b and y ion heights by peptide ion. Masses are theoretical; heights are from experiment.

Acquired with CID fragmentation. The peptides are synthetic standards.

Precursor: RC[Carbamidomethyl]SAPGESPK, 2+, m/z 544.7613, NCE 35
-----
244.166  41 "y2"
259.134  1 "y5^2+"
286.634  1 "b5^2+"
307.661  1 "y6^2+"
315.145  1 "b6^2+"
317.139  1 "b2"
331.198  36 "y3"
343.179  1 "y7^2+"
379.666  3 "b7^2+"
404.171  4 "b3"
423.182  3 "b8^2+"
460.240  3 "y4"
471.709  2 "b9^2+"
475.208  27 "b4"
517.262  6 "y5"
572.261  2 "b5"
614.314  20 "y6"
629.282  6 "b6"
685.352  4 "y7"
758.325  74 "b7"
772.384  4 "y8"
845.357  100 "b8"
932.414  8 "y9"
942.410  2 "b9"
-----

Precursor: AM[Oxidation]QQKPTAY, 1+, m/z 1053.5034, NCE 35
-----
347.138  10 "b3"
354.166  1 "y3"
451.219  7 "y4"
475.197  68 "b4"
579.314  36 "y5"
603.292  33 "b5"
700.345  3 "b6"
707.372  9 "y6"
801.392  16 "b7"
835.431  9 "y7"
872.429  100 "b8"
982.466  2 "y8"
-----

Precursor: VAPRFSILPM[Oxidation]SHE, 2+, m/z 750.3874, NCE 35
-----
268.166  1 "b3"
285.119  5 "y2"
365.165  1 "y6^2+"
372.151  6 "y3"
386.229  1 "b7^2+"
424.267  2 "b4"
465.223  1 "y8^2+"
491.298  1 "b9^2+"
519.187  2 "y4"
571.335  2 "b5"
608.331  1 "b11^2+"
616.240  53 "y5"
658.367  4 "b6"
665.335  40 "y11^2+"
676.861  20 "b12^2+"
700.853  5 "y12^2+"
729.324  13 "y6"
771.451  18 "b7"
842.408  3 "y7"
884.535  100 "b8"
929.440  2 "y8"
981.588  3 "b9"
1076.508  2 "y9"
1128.623  9 "b10"
1215.655  8 "b11"
1232.609  1 "y10"
1329.662  1 "y11"
1352.714  1 "b12"
1400.699  1 "y12"
-----

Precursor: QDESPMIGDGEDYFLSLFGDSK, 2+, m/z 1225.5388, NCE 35
-----
349.172  1 "y3"
373.135  1 "b3"
406.193  5 "y4"
460.167  3 "b4"
553.262  18 "y5"
557.220  1 "b5"
646.314  1 "y11^2+"
666.346  12 "y6"
688.261  3 "b6"
739.346  2 "y13^2+"
753.378  37 "y7"
801.345  13 "b7"
825.370  1 "y15^2+"
858.366  2 "b8"
866.462  21 "y8"
881.912  1 "y16^2+"
947.432  2 "y17^2+"
973.393  11 "b9"
995.959  70 "y18^2+"
1013.530  25 "y9"
1030.415  4 "b10"
1039.475  18 "y19^2+"
1103.996  6 "y20^2+"
1159.457  6 "b11"
1161.510  5 "y21^2+"
1176.594  24 "y10"
1274.484  6 "b12"
1291.620  13 "y11"
1420.663  12 "y12"
1437.547  6 "b13"
1477.685  43 "y13"
1584.616  7 "b14"
1592.712  11 "y14"
1649.733  100 "y15"
1697.700  8 "b15"
1762.817  21 "y16"
1784.732  4 "b16"
1893.858  2 "y17"
1897.816  4 "b17"
1990.910  16 "y18"
-----

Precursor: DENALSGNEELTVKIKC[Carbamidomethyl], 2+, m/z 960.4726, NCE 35
-----
307.143  15 "y2"
359.120  12 "b3"
420.228  16 "y3"
430.157  27 "b4"
543.241  11 "b5"
548.323  58 "y4"
560.308  1 "y9^2+"
617.329  1 "y10^2+"
630.273  9 "b6"
645.840  2 "y11^2+"
647.391  18 "y5"
687.294  2 "b7"
689.356  8 "y12^2+"
745.898  9 "y13^2+"
748.439  36 "y6"
750.862  4 "b14^2+"
781.416  16 "y14^2+"
801.337  4 "b8"
807.404  5 "b15^2+"
838.438  36 "y15^2+"
861.523  27 "y7"
871.452  17 "b16^2+"
902.959  46 "y16^2+"
930.380  16 "b9"
990.565  20 "y8"
1059.422  7 "b10"
1119.608  15 "y9"
1172.507  11 "b11"
1233.651  13 "y10"
1273.554  12 "b12"
1290.672  59 "y11"
1372.623  14 "b13"
1377.704  100 "y12"
1490.788  24 "y13"
1500.718  3 "b14"
1561.825  5 "y14"
1613.802  46 "b15"
1675.868  1 "y15"
1741.897  3 "b16"
1804.911  1 "y16"
-----

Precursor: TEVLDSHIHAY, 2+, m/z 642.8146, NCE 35
-----
182.081  2 "y1"
231.098  40 "b2"
253.118  10 "y2"
330.166  33 "b3"
364.180  1 "y6^2+"
390.177  22 "y3"
421.693  3 "y7^2+"
443.250  7 "b4"
448.230  1 "b8^2+"
478.235  11 "y8^2+"
503.261  34 "y4"
516.759  60 "b9^2+"
527.769  71 "y9^2+"
552.278  100 "b10^2+"
558.277  7 "b5"
592.291  9 "y10^2+"
645.309  1 "b6"
727.352  26 "y6"
782.368  12 "b7"
842.379  54 "y7"
895.452  22 "b8"
955.463  51 "y8"
1032.511  24 "b9"
1054.532  32 "y9"
1103.548  4 "b10"
1183.574  1 "y10"
-----

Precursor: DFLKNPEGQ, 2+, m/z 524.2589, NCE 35
-----
147.076  1 "y1"
204.098  16 "y2"
263.103  38 "b2"
309.666  1 "b5^2+"
333.140  3 "y3"
336.669  2 "y6^2+"
358.192  2 "b6^2+"
376.187  49 "b3"
393.211  11 "y7^2+"
422.714  6 "b7^2+"
430.193  33 "y4"
451.224  14 "b8^2+"
466.745  19 "y8^2+"
504.282  37 "b4"
544.236  54 "y5"
618.325  25 "b5"
672.331  100 "y6"
715.377  5 "b6"
785.415  43 "y7"
844.420  38 "b7"
901.441  35 "b8"
932.484  1 "y8"
-----

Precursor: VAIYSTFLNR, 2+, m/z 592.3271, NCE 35
-----
171.113  3 "b2"
175.119  1 "y1"
284.197  25 "b3"
289.162  18 "y2"
369.201  1 "y6^2+"
402.246  29 "y3"
447.260  20 "b4"
450.732  2 "y7^2+"
507.274  59 "y8^2+"
534.292  10 "b5"
542.793  4 "y9^2+"
549.314  29 "y4"
635.340  5 "b6"
650.362  35 "y5"
737.394  87 "y6"
782.408  9 "b7"
895.492  10 "b8"
900.457  100 "y7"
1009.535  3 "b9"
1013.541  33 "y8"
1084.579  4 "y9"
-----

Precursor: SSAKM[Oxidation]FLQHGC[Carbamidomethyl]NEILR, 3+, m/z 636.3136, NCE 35
-----
201.147  2 "y3^2+"
246.108  2 "b3"
261.123  7 "b5^2+"
265.668  1 "y4^2+"
288.203  4 "y2"
374.203  6 "b4"
391.199  14 "b7^2+"
401.287  16 "y3"
431.216  4 "y7^2+"
455.229  7 "b8^2+"
499.745  78 "y8^2+"
521.239  7 "b5"
523.758  27 "b9^2+"
530.330  10 "y4"
552.269  26 "b10^2+"
563.775  11 "y9^2+"
620.317  65 "y10^2+"
632.284  2 "b11^2+"
644.373  10 "y5"
668.307  13 "b6"
689.306  3 "b12^2+"
693.851  38 "y11^2+"
753.827  22 "b13^2+"
767.369  100 "y12^2+"
781.391  10 "b7"
804.403  21 "y6"
810.369  28 "b14^2+"
831.416  21 "y13^2+"
861.425  83 "y7"
866.911  23 "b15^2+"
866.935  23 "y14^2+"
909.450  26 "b8"
910.451  10 "y15^2+"
998.484  26 "y8"
1046.509  6 "b9"
1103.530  1 "b10"
1126.542  9 "y9"
1239.626  1 "y10"
-----

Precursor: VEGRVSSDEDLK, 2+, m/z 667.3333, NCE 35
-----
229.118  1 "b2"
260.197  34 "y2"
286.140  1 "b3"
314.674  1 "b6^2+"
358.190  1 "b7^2+"
375.224  5 "y3"
397.182  1 "y7^2+"
415.704  1 "b8^2+"
442.241  3 "b4"
446.717  1 "y8^2+"
504.266  23 "y4"
524.767  1 "y9^2+"
537.739  5 "b10^2+"
541.309  2 "b5"
553.278  74 "y10^2+"
594.281  1 "b11^2+"
617.799  1 "y11^2+"
619.293  2 "y5"
628.341  2 "b6"
706.325  1 "y6"
715.373  1 "b7"
793.357  3 "y7"
830.400  39 "b8"
892.426  4 "y8"
959.443  12 "b9"
1074.470  100 "b10"
1105.548  1 "y10"
1187.554  27 "b11"
1234.591  1 "y11"
-----

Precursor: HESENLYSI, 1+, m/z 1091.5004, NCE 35
-----
354.141  1 "b3"
382.197  1 "y3"
483.183  6 "b4"
495.281  1 "y4"
597.226  10 "b5"
609.324  1 "y5"
710.310  51 "b6"
738.367  1 "y6"
825.399  3 "y7"
873.374  100 "b7"
954.441  1 "y8"
960.406  45 "b8"
-----

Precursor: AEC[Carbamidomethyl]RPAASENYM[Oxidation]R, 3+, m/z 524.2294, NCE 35
-----
161.581  1 "y2^2+"
175.119  2 "y1"
201.087  16 "b2"
243.112  1 "y3^2+"
259.113  1 "b4^2+"
300.134  3 "y4^2+"
307.639  1 "b5^2+"
322.154  6 "y2"
343.158  5 "b6^2+"
361.118  4 "b3"
364.655  4 "y5^2+"
378.677  23 "b7^2+"
408.171  15 "y6^2+"
422.193  17 "b8^2+"
443.690  4 "y7^2+"
479.208  1 "y8^2+"
485.218  15 "y3"
486.714  30 "b9^2+"
517.219  4 "b4"
527.735  1 "y9^2+"
543.735  7 "b10^2+"
599.261  32 "y4"
605.785  8 "y10^2+"
614.271  1 "b5"
625.267  8 "b11^2+"
685.801  100 "y11^2+"
698.785  5 "b12^2+"
728.303  10 "y5"
750.322  6 "y12^2+"
756.346  16 "b7"
815.335  12 "y6"
843.378  4 "b8"
886.372  3 "y7"
957.409  1 "y8"
972.420  2 "b9"
1054.462  1 "y9"
1086.463  1 "b10"
-----

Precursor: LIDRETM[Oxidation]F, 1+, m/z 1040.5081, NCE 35
-----
313.122  1 "y2"
342.202  4 "b3"
414.169  2 "y3"
498.303  24 "b4"
627.346  25 "b5"
699.313  100 "y5"
728.394  16 "b6"
814.340  9 "y6"
875.429  37 "b7"
927.424  2 "y7"
-----

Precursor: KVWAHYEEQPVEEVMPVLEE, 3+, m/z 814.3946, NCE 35
-----
228.171  1 "b2"
243.147  4 "b4^2+"
277.103  6 "y2"
390.187  5 "y3"
393.208  1 "b6^2+"
414.250  1 "b3"
485.287  6 "b4"
489.255  1 "y4"
522.251  1 "b8^2+"
586.280  59 "b9^2+"
586.308  59 "y5"
622.346  5 "b5"
634.807  4 "b10^2+"
684.341  49 "b11^2+"
717.349  22 "y6"
748.862  51 "b12^2+"
785.409  8 "b6"
862.918  23 "b14^2+"
914.452  2 "b7"
928.438  94 "b15^2+"
945.460  4 "y8"
978.948  11 "y16^2+"
1026.498  60 "b17^2+"
1043.495  7 "b8"
1074.502  16 "y9"
1107.507  6 "y18^2+"
1157.041  13 "y19^2+"
1171.553  3 "b9"
1173.571  100 "y10"
1268.606  2 "b10"
1270.624  8 "y11"
1367.674  7 "b11"
1398.682  1 "y12"
1496.717  1 "b12"
1625.759  1 "b13"
1724.828  1 "b14"
-----